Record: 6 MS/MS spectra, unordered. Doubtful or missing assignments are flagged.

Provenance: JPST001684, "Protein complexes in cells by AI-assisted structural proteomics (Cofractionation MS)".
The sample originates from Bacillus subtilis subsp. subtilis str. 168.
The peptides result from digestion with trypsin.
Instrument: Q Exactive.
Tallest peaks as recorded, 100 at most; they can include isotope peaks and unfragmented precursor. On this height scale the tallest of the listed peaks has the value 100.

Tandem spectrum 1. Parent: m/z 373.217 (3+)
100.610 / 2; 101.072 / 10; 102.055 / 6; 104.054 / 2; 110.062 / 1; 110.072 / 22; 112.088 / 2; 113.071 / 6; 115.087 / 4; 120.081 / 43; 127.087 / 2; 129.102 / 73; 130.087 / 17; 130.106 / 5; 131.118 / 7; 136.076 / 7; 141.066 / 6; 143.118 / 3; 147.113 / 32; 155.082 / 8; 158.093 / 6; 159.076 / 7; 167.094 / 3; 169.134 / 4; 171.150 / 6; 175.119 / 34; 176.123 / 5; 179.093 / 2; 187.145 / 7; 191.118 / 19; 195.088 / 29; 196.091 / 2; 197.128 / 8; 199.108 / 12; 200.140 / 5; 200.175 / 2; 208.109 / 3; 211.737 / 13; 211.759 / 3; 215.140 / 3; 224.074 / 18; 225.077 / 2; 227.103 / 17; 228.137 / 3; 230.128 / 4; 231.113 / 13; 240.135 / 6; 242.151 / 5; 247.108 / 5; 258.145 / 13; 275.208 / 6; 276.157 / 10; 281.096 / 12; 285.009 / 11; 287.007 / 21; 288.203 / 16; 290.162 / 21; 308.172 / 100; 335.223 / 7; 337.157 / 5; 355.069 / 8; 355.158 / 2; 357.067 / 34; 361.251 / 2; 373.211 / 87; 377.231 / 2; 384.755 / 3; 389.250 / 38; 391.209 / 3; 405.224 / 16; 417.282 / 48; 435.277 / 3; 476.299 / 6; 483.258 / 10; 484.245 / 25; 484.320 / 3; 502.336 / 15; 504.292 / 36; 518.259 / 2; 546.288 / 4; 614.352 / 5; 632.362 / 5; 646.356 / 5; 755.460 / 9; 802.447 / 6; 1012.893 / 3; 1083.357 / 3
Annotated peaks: 147.113 [y1+], 276.157 [y2+], 614.352 [y5+], 195.088 [b2+], 308.172 [b3+], 405.224 [b4+], 504.292 [b5+], 129.102 [y1-H2O+], 130.087 [y1-NH3+], 258.145 [y2-H2O+], 483.258 [y4-H2O+], 484.245 [y4-NH3+], 290.162 [b3-H2O+], 167.094 [a2+], 377.231 [a4+], 476.299 [a5+], 101.072 [imm(Q)], 102.055 [imm(E)], 110.072 [imm(H)], 130.106 [y1-H2O+ isotope], 196.091 [b2+ isotope]
First choice: HGIPVLQPEK
Match confidence: 0.99
Protein match: Methionyl-tRNA formyltransferase (fmt, P94463)
Residues whose order the peaks leave open: H1-G2, L6-P8

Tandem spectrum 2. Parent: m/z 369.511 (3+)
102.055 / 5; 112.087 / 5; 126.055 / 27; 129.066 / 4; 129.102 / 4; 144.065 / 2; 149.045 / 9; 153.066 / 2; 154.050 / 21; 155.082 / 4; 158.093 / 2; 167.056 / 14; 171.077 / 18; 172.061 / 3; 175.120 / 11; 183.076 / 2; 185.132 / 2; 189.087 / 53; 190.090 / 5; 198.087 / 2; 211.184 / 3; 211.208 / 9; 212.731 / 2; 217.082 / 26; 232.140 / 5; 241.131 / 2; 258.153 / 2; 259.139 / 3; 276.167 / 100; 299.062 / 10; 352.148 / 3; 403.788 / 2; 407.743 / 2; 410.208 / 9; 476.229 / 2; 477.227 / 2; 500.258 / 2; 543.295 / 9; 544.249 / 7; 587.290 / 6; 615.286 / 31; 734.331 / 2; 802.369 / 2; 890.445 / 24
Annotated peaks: 175.120 [y1+], 276.167 [y2+], 410.208 [y8++], 890.445 [y9+], 217.082 [b2+], 158.093 [y1-NH3+], 259.139 [y2-NH3+], 587.290 [y5-NH3+], 189.087 [a2+], 129.066 [int AG], 102.055 [imm(E)], 112.087 [imm(R-NH3)], 190.090 [a2+ isotope]
First choice: SEAGSAGRDTR
Match confidence: 0.90
Protein match: Serine--tRNA ligase (serS, P37464)
Residues whose order the peaks leave open: S1-E2, G4-D9

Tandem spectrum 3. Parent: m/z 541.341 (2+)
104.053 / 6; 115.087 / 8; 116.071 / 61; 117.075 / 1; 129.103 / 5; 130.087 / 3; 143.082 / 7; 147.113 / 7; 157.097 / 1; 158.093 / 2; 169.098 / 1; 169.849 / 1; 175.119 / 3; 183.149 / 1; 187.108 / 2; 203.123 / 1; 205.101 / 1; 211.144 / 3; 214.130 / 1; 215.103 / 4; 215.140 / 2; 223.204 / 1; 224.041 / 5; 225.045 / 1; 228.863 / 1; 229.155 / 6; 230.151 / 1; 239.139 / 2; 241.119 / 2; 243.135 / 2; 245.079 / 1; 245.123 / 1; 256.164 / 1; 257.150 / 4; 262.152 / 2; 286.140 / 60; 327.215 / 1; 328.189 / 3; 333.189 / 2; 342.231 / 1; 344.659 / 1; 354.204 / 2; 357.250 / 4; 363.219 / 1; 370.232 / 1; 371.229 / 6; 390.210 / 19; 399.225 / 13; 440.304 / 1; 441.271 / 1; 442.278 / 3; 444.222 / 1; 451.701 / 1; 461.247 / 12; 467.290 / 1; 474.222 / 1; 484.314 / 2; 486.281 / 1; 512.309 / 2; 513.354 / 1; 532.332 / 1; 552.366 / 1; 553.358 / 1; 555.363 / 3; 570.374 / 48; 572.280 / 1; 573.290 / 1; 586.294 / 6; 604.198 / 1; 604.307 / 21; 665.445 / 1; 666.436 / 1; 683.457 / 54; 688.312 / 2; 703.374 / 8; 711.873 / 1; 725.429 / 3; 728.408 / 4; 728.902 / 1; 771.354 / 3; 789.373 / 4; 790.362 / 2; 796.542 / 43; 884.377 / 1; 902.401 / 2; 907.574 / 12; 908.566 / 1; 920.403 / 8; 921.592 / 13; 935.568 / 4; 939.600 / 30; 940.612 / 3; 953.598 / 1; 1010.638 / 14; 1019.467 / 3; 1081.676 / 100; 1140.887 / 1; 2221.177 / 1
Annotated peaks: 175.119 [y1+], 513.354 [y4+], 570.374 [y5+], 683.457 [y6+], 342.231 [y6++], 399.225 [b3+], 512.309 [b4+], 158.093 [y1-NH3+], 666.436 [y6-NH3+], 908.566 [y8-H2O+], 243.135 [a2+], 371.229 [a3+], 484.314 [a4+], 532.332 [parent-H2O++], 1081.676 [parent+]
First choice: [+42.0106]-LDKIGIPKR
Match confidence: 0.90
Protein match: Putative transporter YoaB (yoaB, O34864)
Residues whose order the peaks leave open: L1-K3, I6-K8

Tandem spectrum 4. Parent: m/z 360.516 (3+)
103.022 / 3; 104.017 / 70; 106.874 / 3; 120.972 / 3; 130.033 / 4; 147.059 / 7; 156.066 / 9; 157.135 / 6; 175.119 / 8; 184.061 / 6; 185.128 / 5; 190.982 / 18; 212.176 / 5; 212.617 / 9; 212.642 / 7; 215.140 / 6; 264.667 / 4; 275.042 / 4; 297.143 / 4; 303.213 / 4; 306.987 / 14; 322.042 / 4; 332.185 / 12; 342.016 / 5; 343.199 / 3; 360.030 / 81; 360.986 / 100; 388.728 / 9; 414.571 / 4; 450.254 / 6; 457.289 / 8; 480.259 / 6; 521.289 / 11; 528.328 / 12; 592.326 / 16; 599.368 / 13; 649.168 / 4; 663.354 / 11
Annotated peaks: 175.119 [y1+], 303.213 [y2+], 450.254 [y3+], 521.289 [y4+], 592.326 [y5+], 332.185 [y6++], 388.728 [y7++], 457.289 [y4-CH4SO+], 528.328 [y5-CH4SO+], 599.368 [y6-CH4SO+], 147.059 [a1+]
First choice: C[+71.0371]ELAAAM[+15.9949]KR
Match confidence: 0.90
Protein match: Lysozyme C (LYZ, P00698)

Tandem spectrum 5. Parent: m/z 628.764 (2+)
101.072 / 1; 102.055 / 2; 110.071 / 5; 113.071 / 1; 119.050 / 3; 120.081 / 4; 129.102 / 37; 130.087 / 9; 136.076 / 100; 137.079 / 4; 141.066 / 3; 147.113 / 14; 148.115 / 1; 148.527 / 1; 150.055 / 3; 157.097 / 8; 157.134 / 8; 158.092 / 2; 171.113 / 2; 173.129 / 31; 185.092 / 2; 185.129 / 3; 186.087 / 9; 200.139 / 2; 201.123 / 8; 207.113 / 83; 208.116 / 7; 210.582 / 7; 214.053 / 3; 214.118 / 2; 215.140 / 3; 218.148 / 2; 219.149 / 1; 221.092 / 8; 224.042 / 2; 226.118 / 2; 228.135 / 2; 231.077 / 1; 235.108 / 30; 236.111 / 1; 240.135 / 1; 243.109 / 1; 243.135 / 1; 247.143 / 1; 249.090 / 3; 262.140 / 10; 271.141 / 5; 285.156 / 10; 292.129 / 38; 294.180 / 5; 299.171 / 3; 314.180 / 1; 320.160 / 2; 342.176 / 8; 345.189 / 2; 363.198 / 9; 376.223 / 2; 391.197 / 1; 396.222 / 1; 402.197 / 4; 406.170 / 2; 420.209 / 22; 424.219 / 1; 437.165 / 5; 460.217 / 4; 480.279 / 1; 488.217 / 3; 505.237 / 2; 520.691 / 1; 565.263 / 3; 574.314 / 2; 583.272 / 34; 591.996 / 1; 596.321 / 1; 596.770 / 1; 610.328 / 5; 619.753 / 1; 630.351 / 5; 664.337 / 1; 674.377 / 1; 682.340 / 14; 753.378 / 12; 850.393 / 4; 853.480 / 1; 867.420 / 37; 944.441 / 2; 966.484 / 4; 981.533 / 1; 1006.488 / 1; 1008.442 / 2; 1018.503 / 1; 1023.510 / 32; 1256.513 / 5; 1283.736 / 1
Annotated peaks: 147.113 [y1+], 294.180 [y2+], 480.279 [y4+], 1008.442 [y8+], 249.090 [b2+], 129.102 [y1-H2O+], 130.087 [y1-NH3+], 376.223 [y3-NH3+], 944.441 [y8-CH4SO+], 185.092 [b2-CH4SO+], 231.077 [b2-H2O+], 221.092 [a2+], 596.770 [parent-CH4SO++], 619.753 [parent-H2O++], 102.055 [imm(E)], 110.071 [imm(H)], 120.081 [imm(F)], 148.115 [y1+ isotope]
First choice: TM[+15.9949]EDM[+15.9949]HSVFK
Match confidence: 0.80

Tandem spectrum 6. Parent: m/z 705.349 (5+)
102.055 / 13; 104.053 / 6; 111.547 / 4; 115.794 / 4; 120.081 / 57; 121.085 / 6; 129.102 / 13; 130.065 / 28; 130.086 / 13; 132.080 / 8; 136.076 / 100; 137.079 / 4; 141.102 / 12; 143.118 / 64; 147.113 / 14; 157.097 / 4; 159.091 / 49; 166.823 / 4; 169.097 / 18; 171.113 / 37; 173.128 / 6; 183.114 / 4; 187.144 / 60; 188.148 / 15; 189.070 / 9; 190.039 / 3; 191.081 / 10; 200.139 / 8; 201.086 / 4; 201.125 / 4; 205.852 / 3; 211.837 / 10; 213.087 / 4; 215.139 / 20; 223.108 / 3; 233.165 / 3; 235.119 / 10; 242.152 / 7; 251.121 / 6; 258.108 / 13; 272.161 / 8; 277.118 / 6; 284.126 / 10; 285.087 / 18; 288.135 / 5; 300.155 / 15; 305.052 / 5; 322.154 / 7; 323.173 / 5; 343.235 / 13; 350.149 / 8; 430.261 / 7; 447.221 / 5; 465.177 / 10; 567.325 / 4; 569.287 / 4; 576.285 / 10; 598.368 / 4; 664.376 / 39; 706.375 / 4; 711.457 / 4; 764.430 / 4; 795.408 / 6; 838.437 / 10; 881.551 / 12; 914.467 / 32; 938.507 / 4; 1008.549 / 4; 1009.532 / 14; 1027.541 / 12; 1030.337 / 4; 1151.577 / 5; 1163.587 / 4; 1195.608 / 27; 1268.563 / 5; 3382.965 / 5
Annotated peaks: 147.113 [y1+], 343.235 [y3+], 430.261 [y4+], 567.325 [y5+], 664.376 [y6+], 914.467 [y8+], 1027.541 [y9+], 171.113 [b2+], 300.155 [b3+], 447.221 [b4+], 129.102 [y1-H2O+], 130.086 [y1-NH3+], 1009.532 [y9-H2O+], 143.118 [a2+], 272.161 [a3+], 141.102 [int PA-CO], 157.097 [int GV], 169.097 [int PA], 173.128 [int IS-CO], 183.114 [int IS-H2O], 189.070 [int MG], 201.086 [int EA], 201.125 [int IS], 213.087 [int DP], 235.119 [int PH], 277.118 [int EF], 284.126 [int DPA], 288.135 [int MGV], 322.154 [int YW-CO], 350.149 [int YW], 465.177 [int YWD], 102.055 [imm(E)], 104.053 [imm(M)], 120.081 [imm(F)], 136.076 [imm(Y)], 159.091 [imm(W)], 121.085 [imm(F) isotope], 137.079 [imm(Y) isotope]
First choice: GLEFMGVYWDPALNNVRGEEAFISYPHSPVK
Match confidence: 0.90
Protein match: Acetate kinase (ackA, P37877)
Residues whose order the peaks leave open: G1-L2, M5-F22, S24-Y25, P29-V30